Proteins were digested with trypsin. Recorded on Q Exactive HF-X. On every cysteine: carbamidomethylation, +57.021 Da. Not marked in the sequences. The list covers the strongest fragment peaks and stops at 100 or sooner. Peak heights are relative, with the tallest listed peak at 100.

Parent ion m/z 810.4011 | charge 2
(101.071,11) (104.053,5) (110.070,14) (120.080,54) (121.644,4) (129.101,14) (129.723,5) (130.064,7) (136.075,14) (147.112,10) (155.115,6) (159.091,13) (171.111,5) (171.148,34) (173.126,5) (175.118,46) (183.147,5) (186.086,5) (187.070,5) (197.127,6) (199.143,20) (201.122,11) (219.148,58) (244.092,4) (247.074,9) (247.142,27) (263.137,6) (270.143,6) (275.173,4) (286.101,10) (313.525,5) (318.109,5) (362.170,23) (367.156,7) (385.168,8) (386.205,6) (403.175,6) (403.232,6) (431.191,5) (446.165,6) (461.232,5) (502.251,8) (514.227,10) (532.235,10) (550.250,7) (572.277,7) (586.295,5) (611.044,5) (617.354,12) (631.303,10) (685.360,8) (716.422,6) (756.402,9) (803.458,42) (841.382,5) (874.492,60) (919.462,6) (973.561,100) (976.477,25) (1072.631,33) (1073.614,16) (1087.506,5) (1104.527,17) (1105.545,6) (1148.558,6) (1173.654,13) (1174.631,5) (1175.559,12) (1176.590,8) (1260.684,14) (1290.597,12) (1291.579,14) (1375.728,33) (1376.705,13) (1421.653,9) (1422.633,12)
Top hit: VVMDAQGYALYFSR (confidence 99%)
Theoretical neutral mass: 1618.7814 Da
Precursor mass error: +3.9 ppm
Explained intensity: 29%
Bond coverage: 10 of 13
Precursor neutral mass: 1618.788 Da
Matched peaks:
imm(Q): 101.071
imm(M): 104.053
imm(F): 120.080
imm(Y): 136.075
a2: 171.148
y1: 175.118
b2: 199.143
int MDA: 318.109
int MDAQ: 446.165
y4: 572.277
y5: 685.360
y6: 756.402
y7: 919.462
y8: 976.477
y9-NH3: 1087.506
y9: 1104.527
y10: 1175.559
y11: 1290.597
y12: 1421.653